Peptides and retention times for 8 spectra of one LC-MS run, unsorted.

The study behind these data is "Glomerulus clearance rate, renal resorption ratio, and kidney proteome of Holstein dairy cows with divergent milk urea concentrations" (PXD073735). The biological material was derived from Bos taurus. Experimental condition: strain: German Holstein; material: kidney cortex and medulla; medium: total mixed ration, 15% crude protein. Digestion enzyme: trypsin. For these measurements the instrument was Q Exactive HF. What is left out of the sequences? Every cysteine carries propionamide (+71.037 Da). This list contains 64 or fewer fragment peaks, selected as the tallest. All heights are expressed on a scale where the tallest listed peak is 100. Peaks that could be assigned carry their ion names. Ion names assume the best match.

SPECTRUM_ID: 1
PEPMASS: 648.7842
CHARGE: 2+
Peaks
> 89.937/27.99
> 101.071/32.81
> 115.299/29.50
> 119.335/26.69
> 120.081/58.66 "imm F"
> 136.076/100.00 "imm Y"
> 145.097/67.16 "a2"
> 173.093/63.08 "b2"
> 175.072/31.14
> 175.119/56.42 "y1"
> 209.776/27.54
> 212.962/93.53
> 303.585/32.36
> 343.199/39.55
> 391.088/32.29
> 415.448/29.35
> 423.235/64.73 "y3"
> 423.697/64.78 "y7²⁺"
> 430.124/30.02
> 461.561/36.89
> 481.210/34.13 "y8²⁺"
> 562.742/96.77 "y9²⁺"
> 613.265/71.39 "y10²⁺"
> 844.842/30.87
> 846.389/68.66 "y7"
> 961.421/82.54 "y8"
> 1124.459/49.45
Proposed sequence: ATYDGNHDTFR (firm)
tR = 23.1 min

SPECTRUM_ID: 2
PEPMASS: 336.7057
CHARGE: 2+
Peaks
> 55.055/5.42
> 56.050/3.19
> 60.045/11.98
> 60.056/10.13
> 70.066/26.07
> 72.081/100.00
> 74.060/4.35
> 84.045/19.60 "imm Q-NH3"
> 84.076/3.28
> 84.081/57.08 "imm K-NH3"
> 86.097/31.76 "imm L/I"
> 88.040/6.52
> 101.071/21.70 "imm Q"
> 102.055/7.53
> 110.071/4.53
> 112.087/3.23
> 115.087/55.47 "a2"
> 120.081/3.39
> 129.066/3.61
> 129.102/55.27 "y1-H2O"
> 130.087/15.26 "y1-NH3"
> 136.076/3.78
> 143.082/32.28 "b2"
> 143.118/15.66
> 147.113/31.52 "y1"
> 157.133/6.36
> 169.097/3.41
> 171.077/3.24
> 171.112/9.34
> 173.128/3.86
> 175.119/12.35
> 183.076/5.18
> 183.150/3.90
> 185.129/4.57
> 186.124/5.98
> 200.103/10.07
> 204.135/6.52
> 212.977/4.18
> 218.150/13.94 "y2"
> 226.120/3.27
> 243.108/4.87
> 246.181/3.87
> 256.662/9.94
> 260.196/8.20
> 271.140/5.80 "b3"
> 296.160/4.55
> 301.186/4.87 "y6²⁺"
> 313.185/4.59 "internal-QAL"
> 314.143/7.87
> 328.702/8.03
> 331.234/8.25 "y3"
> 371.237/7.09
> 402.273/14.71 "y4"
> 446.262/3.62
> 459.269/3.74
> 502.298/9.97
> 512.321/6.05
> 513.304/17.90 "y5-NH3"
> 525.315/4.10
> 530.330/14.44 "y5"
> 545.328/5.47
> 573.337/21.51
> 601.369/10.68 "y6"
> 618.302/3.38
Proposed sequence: AAQALAK (firm)
tR = 9.3 min

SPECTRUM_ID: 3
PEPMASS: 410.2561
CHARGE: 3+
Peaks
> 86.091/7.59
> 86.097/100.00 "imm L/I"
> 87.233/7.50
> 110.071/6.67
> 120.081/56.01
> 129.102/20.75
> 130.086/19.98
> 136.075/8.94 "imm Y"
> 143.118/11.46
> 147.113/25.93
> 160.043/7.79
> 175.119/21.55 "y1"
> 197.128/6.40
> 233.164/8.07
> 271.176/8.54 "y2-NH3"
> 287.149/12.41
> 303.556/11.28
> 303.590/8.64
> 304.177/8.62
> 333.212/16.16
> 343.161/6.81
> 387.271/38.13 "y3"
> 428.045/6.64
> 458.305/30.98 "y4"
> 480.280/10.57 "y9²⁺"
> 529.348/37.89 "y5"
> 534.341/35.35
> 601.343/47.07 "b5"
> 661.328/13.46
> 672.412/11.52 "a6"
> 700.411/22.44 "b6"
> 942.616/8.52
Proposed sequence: IRPYAVAAVLR (firm)
tR = 55.1 min

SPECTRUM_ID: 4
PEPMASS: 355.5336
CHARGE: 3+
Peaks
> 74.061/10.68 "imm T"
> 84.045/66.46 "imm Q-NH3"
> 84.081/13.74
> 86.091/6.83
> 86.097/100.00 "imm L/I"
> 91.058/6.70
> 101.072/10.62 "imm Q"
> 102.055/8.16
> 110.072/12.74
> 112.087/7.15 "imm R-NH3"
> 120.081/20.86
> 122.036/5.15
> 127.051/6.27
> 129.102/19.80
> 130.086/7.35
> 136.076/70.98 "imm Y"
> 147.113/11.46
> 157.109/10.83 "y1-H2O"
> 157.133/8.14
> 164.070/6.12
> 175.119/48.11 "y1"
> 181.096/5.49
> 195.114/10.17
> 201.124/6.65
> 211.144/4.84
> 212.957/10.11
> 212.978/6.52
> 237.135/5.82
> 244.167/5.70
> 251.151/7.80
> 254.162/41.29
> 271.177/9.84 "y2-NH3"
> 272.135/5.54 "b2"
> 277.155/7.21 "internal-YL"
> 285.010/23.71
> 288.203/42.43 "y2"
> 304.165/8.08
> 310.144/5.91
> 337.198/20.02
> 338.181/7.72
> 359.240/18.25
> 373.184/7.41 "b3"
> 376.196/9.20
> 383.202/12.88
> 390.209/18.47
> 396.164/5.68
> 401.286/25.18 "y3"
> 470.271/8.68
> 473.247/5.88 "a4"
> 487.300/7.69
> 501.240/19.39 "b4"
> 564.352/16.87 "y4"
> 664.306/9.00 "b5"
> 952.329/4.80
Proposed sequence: RDTQYLLR (firm)
tR = 31.0 min

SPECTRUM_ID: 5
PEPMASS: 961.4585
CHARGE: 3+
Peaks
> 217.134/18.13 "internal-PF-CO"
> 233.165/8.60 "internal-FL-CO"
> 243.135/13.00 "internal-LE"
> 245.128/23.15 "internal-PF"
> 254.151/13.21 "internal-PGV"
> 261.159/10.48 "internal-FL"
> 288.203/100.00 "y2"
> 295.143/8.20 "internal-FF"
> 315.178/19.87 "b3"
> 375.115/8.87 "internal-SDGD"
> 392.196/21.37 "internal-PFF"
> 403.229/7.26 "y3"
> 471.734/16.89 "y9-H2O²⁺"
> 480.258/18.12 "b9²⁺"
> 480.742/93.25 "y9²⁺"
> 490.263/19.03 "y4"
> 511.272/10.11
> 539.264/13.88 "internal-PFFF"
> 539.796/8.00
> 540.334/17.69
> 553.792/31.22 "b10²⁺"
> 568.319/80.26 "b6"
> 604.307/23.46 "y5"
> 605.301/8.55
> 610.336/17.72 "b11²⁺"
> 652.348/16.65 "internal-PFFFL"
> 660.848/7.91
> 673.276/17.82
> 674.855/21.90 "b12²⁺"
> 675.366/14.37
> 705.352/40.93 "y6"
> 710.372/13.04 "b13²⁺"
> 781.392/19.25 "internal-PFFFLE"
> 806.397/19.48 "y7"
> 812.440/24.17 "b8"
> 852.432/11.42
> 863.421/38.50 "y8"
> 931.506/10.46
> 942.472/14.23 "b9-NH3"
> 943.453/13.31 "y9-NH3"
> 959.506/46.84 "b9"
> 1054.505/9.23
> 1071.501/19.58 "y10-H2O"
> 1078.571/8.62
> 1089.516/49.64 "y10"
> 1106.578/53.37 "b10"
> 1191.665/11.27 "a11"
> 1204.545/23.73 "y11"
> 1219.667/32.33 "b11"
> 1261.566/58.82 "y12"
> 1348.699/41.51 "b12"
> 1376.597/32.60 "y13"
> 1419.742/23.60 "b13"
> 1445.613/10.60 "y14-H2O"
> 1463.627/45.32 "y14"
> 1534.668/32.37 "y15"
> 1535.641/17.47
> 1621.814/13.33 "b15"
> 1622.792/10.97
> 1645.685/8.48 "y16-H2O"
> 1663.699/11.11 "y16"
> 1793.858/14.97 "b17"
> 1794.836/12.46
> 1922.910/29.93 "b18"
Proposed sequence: GTRPGVPFFFLEASDGDEPGTTNSDLR (firm)
tR = 83.2 min

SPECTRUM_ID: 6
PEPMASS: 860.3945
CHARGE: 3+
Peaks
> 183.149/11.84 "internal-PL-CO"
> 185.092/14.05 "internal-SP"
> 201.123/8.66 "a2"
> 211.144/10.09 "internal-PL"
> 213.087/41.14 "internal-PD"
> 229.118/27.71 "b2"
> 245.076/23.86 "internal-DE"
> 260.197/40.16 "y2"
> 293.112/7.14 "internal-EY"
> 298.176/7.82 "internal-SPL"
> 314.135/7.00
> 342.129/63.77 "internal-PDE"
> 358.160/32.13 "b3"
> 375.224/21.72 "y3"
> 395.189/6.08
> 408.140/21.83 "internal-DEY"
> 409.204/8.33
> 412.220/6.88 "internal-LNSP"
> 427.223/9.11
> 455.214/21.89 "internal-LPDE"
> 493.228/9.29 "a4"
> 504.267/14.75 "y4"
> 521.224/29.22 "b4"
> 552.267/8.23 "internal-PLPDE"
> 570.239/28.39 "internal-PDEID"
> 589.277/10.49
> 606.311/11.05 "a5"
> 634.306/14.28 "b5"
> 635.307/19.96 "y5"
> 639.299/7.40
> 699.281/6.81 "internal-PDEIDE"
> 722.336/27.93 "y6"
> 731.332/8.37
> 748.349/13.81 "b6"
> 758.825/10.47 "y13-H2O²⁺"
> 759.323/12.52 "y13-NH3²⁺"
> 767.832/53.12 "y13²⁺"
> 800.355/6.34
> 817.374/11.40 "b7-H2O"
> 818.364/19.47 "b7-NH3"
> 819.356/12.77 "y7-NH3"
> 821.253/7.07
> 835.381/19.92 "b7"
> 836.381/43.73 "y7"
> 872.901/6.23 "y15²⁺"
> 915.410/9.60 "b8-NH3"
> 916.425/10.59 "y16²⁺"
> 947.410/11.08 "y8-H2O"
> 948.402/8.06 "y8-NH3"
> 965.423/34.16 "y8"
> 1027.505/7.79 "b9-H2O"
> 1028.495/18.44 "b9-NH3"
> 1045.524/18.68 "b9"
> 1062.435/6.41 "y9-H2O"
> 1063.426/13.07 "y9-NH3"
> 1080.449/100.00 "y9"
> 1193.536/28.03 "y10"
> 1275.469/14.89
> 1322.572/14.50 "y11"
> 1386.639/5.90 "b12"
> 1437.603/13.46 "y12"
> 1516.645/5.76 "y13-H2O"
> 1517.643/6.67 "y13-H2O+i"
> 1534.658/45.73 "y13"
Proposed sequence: LDEYLNSPLPDEIDENSMEDIK (firm)
tR = 77.8 min

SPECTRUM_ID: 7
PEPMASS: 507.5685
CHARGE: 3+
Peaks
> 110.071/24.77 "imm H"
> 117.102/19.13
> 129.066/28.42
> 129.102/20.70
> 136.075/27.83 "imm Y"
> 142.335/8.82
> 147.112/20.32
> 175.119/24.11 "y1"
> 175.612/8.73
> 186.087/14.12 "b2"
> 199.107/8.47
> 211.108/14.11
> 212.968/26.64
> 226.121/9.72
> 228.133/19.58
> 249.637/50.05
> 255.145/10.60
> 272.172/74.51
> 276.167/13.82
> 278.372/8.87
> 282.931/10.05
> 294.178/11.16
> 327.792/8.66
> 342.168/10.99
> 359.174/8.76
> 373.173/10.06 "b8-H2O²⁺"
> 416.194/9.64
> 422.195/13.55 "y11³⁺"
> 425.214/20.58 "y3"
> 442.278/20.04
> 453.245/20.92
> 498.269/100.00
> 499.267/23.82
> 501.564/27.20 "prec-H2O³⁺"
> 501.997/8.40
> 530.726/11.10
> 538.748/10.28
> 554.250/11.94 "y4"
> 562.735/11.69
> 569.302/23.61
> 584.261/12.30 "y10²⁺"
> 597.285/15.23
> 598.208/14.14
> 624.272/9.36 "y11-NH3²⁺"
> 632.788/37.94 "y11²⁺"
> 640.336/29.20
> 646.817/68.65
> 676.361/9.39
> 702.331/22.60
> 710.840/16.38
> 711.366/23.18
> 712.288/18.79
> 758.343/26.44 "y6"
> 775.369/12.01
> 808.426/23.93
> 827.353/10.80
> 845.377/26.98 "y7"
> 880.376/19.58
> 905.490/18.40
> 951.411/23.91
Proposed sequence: QGAPGQHSGFEYSR (firm)
Likely also present: GAGGENEPPAAAPEPR (3+, m/z 507.24): b2 129.066, y2 272.172, y4 498.269, y5 569.302, y6 640.336, b8 712.288, y8 808.426, b10 880.376, b11 951.411
tR = 24.5 min

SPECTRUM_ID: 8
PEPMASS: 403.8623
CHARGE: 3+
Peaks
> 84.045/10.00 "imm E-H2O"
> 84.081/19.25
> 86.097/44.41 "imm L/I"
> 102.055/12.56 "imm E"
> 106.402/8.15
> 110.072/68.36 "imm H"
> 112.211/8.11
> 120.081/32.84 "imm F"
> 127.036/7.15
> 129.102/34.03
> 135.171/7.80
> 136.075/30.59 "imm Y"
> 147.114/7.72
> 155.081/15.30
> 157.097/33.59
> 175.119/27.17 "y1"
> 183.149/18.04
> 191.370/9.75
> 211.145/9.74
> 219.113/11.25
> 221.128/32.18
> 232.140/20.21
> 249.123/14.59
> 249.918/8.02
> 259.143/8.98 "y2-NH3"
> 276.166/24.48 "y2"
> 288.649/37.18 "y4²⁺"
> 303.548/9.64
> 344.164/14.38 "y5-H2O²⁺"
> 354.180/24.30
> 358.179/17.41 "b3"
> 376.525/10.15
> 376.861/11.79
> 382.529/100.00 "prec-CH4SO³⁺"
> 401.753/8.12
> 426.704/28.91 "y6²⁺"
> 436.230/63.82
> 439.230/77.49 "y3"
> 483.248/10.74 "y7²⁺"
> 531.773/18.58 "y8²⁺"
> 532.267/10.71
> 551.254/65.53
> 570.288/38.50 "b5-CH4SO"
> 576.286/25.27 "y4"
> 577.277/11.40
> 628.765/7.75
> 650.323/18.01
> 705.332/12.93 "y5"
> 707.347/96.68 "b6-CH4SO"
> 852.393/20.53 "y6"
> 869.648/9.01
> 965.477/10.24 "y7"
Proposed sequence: M[Oxidation]PLFEHYTR (firm)
tR = 37.5 min